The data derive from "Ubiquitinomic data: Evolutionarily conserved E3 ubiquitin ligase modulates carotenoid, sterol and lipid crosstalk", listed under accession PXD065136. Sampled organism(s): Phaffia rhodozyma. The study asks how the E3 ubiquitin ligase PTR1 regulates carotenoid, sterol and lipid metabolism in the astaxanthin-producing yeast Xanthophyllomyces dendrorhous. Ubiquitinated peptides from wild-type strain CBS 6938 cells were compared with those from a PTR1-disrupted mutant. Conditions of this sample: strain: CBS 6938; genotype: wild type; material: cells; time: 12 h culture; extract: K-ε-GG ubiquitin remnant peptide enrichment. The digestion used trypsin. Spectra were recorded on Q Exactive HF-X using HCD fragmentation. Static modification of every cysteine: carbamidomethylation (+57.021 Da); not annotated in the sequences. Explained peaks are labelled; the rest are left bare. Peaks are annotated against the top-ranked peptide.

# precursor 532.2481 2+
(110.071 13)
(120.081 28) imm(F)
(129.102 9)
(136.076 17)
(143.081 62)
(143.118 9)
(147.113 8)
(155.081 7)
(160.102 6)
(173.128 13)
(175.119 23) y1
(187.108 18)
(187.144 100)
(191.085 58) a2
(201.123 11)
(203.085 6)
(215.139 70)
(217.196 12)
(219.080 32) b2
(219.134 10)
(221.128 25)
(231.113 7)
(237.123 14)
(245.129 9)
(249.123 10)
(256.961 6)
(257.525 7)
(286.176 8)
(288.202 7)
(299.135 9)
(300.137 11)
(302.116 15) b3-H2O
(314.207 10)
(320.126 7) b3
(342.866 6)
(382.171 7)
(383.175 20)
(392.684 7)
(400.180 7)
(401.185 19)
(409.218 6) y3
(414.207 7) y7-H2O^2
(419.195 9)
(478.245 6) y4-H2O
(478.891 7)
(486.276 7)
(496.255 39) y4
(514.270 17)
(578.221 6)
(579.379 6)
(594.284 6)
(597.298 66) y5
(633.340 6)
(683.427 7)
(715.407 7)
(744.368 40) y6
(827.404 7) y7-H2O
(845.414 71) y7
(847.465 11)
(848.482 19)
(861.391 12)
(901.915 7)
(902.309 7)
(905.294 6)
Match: SMTFTSSFR
Conf.: 99%
Molecular formula: C46H70N12O15S
Theoretical neutral mass: 1062.4804 Da
Precursor mass error: +1.1 ppm
Backbone bonds with an ion: 6 of 8
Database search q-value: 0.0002
Source protein: Chromatin-remodelling complex, RSC SWI/SNF subunit Rsc7/Swp82 (A0A0F7SJ95)
Residues: 183-191